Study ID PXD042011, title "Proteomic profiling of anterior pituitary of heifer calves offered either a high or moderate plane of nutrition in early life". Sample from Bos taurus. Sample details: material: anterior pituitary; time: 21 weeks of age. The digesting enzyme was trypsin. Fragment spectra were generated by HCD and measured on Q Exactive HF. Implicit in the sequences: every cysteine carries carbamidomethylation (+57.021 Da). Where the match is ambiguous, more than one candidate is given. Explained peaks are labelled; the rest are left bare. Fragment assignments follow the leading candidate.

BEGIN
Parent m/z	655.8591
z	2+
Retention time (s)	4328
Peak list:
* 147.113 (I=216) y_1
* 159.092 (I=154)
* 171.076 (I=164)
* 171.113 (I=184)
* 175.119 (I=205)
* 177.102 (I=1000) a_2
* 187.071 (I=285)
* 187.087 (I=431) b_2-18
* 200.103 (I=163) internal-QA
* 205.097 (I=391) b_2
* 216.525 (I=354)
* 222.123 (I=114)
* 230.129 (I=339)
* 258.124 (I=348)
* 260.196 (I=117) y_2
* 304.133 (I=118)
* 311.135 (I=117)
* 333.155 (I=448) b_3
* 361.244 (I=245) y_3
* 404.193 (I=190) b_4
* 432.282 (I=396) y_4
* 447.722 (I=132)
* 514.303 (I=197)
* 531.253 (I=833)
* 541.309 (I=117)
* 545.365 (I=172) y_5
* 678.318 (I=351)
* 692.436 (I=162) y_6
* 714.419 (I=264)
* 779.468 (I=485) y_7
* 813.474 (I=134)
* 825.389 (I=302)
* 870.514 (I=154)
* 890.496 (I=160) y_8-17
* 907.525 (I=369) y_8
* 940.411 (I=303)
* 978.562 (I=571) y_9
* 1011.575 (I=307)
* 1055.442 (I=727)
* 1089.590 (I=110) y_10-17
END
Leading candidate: GFQAQSFIATLK
Est. probability: 0.99
PTMs: none | Elemental formula: C61H95N15O17 | Calculated mass: 1309.7030 Da | Matched intensity: 48% | Bonds covered: 10 of 11 | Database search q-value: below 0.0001 | Protein: Fraser extracellular matrix complex subunit 1 (FRAS1, F1N740) | Location: 3313-3324 | Taxon: Bos taurus | Residues whose order the peaks leave open: G1-F2
Probably co-isolated: AWDDFFPGSDR, charge 2, m/z 656.78; its peaks: y_1 175.119, b_2 258.124, y_5 531.253, y_6 678.318, y_7 825.389, y_8 940.411, y_9 1055.442